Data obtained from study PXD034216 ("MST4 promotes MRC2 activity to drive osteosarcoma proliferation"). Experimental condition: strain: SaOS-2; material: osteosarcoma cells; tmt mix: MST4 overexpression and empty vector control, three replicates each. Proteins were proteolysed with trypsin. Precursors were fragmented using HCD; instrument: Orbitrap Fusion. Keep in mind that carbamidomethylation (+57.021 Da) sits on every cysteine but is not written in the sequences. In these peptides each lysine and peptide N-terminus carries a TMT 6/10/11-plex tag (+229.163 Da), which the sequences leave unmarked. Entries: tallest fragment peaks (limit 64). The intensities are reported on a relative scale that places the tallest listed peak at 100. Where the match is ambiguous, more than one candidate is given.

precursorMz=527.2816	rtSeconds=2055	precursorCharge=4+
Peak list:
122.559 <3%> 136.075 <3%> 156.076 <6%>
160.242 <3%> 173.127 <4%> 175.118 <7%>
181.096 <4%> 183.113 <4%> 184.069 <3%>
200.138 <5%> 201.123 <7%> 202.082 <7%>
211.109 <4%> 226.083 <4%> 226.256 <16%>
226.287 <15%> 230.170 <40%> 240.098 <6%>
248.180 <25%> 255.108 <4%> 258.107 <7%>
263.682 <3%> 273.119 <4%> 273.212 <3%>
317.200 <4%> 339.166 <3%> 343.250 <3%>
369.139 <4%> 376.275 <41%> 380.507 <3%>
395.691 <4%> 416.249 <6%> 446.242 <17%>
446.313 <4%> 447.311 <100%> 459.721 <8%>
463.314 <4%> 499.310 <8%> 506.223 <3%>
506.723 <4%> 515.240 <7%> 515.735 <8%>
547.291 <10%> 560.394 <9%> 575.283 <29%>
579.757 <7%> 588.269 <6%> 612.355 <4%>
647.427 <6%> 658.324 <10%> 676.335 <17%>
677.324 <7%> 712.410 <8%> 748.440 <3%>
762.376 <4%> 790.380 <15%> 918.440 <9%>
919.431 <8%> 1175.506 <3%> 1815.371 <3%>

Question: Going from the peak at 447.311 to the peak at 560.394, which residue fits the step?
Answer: A residue mass of 113.084, that of leucine or isoleucine (L/I), matches the observed gap of 113.083.

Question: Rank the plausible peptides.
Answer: SEETNQQEVANSLAK [0.99]

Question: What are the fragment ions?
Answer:
- internal SL-28, 173.127
- internal SL-18, 183.113
- internal NS-18, 184.069
- internal SL, 201.123
- internal NS, 202.082
- whole tag, 230.170
- internal QE-18, 240.098
- internal ANS-18, 255.108
- internal QE, 258.107
- internal ANS, 273.119
- b1, 317.200
- y1, 376.275
- b2, 446.242
- y2, 447.311
- a3, 547.291
- y3, 560.394
- b3, 575.283
- y4, 647.427
- b4-18, 658.324
- b4, 676.335
- a5, 762.376
- b5, 790.380
- b6, 918.440

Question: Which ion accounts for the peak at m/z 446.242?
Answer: m/z 446.242 corresponds to b2, i.e. the first 2 residues (SE), charge 1+.

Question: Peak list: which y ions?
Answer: y1, y2, y3 and y4.

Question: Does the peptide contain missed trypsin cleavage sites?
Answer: Missed cleavages: none.